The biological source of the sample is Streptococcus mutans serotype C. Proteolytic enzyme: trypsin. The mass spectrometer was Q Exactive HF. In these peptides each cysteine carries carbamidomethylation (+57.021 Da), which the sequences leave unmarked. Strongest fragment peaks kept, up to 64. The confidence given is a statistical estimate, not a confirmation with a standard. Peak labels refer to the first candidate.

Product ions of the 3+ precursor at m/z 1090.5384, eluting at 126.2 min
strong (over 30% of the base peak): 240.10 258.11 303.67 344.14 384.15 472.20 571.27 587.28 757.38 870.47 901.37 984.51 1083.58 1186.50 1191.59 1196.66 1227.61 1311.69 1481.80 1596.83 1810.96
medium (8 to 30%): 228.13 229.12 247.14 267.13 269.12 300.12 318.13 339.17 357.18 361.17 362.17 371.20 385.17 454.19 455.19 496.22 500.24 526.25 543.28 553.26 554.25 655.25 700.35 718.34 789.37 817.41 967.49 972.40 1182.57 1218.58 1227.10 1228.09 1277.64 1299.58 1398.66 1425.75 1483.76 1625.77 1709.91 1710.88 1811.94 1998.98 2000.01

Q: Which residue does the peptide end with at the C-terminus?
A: K, that is, lysine.

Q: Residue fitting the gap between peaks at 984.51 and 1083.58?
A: Subtraction gives 99.07, which matches the residue mass of valine (V) (99.07).

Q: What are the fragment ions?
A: 371.20 y3, 500.24 y4, 587.28 y5, 757.38 y7, 870.47 y8, 984.51 y9, 1083.58 y10, 1196.66 y11, 1311.69 y12, 1481.80 y14, 1596.83 y15, 1709.91 y16, 1810.96 y17, 1998.98 y19, 1191.59 y23++, 1227.10 y24++, 344.14 b3, 472.20 b4, 571.27 b5, 718.34 b6, 817.41 b7, 1182.57 y23-H2O++, 1218.58 y24-NH3++, 454.19 b4-H2O, 553.26 b5-H2O, 554.25 b5-NH3, 967.49 b9-H2O, 543.28 a5, 228.13 internal-QV, 229.12 internal-VE, 240.10 internal-EQ-H2O, 247.14 internal-VF, 258.11 internal-EQ, 269.12 internal-PGN, 339.17 internal-VEQ-H2O, 357.18 internal-VEQ, 384.15 internal-PGND, 1227.61 y24++ M+1

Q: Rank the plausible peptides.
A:
  DVEQVFVAPGNDGMTLDGLDLVNIGISEHSK (99%)

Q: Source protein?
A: Phosphoribosylamine--glycine ligase (purD, A0AAX1K244), residues 24 to 54.

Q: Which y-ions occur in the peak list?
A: y3, y4, y5, y7, y8, y9, y10, y11, y12, y14, y15, y16, y17, y19, y23 and y24.

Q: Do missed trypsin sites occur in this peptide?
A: None were missed.